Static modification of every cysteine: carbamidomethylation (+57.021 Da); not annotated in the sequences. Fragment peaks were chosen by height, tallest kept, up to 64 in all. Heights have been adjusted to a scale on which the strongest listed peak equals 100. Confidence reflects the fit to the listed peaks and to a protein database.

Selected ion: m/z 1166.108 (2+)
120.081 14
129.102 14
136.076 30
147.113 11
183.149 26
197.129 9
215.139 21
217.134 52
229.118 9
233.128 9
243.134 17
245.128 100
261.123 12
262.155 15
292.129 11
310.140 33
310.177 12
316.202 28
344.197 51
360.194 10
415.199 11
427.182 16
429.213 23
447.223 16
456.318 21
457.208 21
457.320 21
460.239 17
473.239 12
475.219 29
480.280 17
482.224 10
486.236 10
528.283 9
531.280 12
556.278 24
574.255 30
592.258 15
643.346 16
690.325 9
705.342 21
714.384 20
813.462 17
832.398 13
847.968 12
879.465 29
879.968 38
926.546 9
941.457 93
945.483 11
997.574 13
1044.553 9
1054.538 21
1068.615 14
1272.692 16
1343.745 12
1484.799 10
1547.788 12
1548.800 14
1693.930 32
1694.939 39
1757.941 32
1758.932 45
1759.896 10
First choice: ETPFVPIGM[Oxidation]AGFAAIVAYGLYK [near certain]
Modifications: oxidation on M9
From protein: HIG1 domain family member 1A, mitochondrial (Higd1a, Q9JLR9)
Location: 26-47
Species: Mus musculus
Order not fixed by the main ion series: E1-F4, P6-I7, G8-M9, G11-F12, G19-L20
Peak identities: 120.081 (Imm-F), 129.102 (y1-H2O), 136.076 (Imm-Y), 147.113 (y1), 292.129 (int AYG), 310.140 (b3-H2O), 310.177 (y2), 344.197 (int PFV), 415.199 (int PIGM[Oxidation]), 447.223 (a4), 457.208 (b4-H2O), 475.219 (b4), 480.280 (y4), 486.236 (int PIGM[Oxidation]A), 556.278 (b5-H2O), 643.346 (y5), 714.384 (y6), 813.462 (y7), 879.465 (y17²⁺), 879.968 (y17²⁺ 13C), 926.546 (y8), 997.574 (y9), 1068.615 (y10), 1272.692 (y12), 1343.745 (y13), 1547.788 (y15), 1548.800 (y15 13C), 1693.930 (y17-CH4SO), 1694.939 (y17-CH4SO 13C), 1757.941 (y17), 1758.932 (y17 13C)

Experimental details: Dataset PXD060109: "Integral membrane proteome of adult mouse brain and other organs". Sample species: Mus musculus. Recorded for this sample: genotype: wild type; material: heart; extract: integral membrane fraction (carbonate-extracted); time: adult. The digesting enzyme was trypsin.